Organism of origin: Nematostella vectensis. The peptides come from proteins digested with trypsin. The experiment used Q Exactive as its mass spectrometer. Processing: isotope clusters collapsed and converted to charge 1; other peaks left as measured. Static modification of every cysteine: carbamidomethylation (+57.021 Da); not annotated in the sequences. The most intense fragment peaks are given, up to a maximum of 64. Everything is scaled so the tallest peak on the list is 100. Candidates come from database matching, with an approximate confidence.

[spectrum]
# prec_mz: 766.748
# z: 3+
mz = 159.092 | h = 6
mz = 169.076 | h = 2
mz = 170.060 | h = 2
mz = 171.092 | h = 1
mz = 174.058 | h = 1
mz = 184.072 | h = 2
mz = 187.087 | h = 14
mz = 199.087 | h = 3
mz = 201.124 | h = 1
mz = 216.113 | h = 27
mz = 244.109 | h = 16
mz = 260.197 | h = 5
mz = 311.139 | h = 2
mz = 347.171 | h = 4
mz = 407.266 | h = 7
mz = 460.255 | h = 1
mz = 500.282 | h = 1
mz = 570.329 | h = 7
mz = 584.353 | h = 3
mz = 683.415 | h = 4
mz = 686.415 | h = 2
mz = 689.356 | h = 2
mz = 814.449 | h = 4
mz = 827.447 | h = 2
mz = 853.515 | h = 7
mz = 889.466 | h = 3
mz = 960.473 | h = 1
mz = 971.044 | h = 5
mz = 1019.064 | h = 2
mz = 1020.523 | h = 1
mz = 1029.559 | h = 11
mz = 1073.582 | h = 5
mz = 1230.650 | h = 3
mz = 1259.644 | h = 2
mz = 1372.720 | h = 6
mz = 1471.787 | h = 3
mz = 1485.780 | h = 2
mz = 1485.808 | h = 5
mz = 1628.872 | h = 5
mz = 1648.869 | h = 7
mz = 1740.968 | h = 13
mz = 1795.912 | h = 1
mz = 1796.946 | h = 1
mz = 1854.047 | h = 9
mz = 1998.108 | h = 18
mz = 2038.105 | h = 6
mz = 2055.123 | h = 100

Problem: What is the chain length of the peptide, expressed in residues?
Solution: Residues: 21.

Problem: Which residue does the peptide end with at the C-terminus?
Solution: Lysine [K].

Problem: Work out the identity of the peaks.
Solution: 260.197: y2, 407.266: y3, 570.329: y4, 683.415: y5, 853.515: y7, 1471.787: y13, 814.449: y14(2+), 1740.968: y15, 1854.047: y16, 971.044: y17(2+), 1998.108: y18, 2055.123: y19, 244.109: b2, 827.447: b8, 500.282: y8-NH3(2+), 2038.105: y19-NH3, 1019.064: y19-H2O(2+), 216.113: a2, 201.124: int(SL), 311.139: int(YF), 159.092: Imm-W

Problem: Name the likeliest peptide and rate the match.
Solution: GWGGSLLRPEATGYGLLYFIK
ID confidence: 98%

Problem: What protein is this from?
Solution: Glutamate dehydrogenase (NEMVEDRAFT_v1g169502, A7SE06), residues 201 to 221.

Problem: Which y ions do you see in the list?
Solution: y2, y3, y4, y5, y7, y13, y14, y15, y16, y17, y18 and y19.